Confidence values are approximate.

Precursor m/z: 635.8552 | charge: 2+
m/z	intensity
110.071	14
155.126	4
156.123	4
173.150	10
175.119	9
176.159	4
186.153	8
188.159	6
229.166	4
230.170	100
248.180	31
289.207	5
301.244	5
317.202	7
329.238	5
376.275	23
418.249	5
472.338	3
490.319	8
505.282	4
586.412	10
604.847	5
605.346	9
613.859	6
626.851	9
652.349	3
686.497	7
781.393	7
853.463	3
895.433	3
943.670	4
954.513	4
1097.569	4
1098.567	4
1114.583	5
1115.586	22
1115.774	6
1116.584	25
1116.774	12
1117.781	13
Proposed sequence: (+229.16)-STSFENK(+229.16) - 0.99
Modified residues: a TMT 6/10/11-plex tag on the N-terminus and a TMT 6/10/11-plex tag on K7; Elemental formula: C50[13C]8H93N11[15N]2O18; Calculated monoisotopic mass: 1269.6971 Da; Explained intensity: 43%; Bonds covered: 6 of 6; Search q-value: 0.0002; Residues the ladder does not order: none
Peak assignments:
intact tag 230.170
a(1) 289.207
b(1) 317.202
y(1) 376.275
b(2) 418.249
y(2) 490.319
b(3) 505.282
precursor-H2O++ 626.851
b(4) 652.349
b(5) 781.393
y(5) 853.463
b(6) 895.433
y(6) 954.513

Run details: enzyme=trypsin. MS/MS on Q Exactive, fragmentation by HCD.